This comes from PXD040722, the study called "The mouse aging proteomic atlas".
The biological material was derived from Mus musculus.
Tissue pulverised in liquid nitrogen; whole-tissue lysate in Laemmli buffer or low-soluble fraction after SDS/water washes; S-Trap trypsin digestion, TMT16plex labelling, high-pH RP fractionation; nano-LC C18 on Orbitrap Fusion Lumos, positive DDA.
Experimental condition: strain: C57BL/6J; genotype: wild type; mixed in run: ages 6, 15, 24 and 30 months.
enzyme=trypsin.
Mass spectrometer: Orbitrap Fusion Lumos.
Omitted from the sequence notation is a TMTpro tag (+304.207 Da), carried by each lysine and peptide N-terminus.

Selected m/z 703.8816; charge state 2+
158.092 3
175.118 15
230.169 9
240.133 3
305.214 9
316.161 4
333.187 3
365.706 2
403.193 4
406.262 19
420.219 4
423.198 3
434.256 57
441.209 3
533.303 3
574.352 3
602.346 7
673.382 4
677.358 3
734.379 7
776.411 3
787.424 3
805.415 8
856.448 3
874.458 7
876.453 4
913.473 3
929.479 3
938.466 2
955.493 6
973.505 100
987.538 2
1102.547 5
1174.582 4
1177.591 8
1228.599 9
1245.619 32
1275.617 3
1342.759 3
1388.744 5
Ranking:
1. EPAAGGSLSGTR, 0.99
PTMs: only the fixed ones
Chemical formula: C52[13C]7H100N16[15N]2O21
Calculated monoisotopic mass: 1405.7486 Da
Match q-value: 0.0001
Precursor neutral mass: 1405.749 Da
Order not shown by the fragments: G10-T11
Ions assigned:
158.092 → y1-NH3
175.118 → y1
240.133 → internal-PAA
305.214 → tag ion
316.161 → y3-NH3
333.187 → y3
403.193 → y4-NH3
406.262 → a1
420.219 → y4
434.256 → b1
441.209 → internal-PAAGGS
533.303 → y5
574.352 → a3
602.346 → b3
673.382 → b4
677.358 → y7
734.379 → y8
787.424 → b6
805.415 → y9
856.448 → b7-H2O
874.458 → b7
876.453 → y10
955.493 → y11-H2O
973.505 → y11
987.538 → b8